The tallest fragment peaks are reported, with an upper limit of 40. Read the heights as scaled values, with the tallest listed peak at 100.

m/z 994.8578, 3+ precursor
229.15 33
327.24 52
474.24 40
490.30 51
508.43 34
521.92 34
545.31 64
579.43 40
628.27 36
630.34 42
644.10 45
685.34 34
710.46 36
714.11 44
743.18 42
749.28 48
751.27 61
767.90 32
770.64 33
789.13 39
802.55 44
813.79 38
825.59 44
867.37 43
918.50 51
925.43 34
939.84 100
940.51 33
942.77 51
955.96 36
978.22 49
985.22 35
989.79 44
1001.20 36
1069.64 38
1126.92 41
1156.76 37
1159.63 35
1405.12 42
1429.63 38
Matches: {"SPSDLADRTVLVLDPMLATANSAVAAVER": "90%"}
Modified residues: none
Elemental formula: C127H216N36O44S
Calculated mass: 2981.5492 Da
Matched intensity: 21%
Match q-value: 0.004
Protein's organism: Methylorubrum extorquens
Observed mass: 2981.552 Da
Labelled peaks:
474.24  y4
521.92  b10++
545.31  y5
751.27  y15++
802.55  y8
925.43  b9-H2O
1159.63  y12
1405.12  b28++

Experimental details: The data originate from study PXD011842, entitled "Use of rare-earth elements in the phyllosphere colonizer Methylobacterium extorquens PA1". The sample was sourced from Methylorubrum extorquens PA1. Experimental condition: strain: PA1; material: bacterial cells. Proteolysis: trypsin. Acquisition: HCD on Orbitrap Fusion. Expect fragment mass errors of up to 0.5 m/z.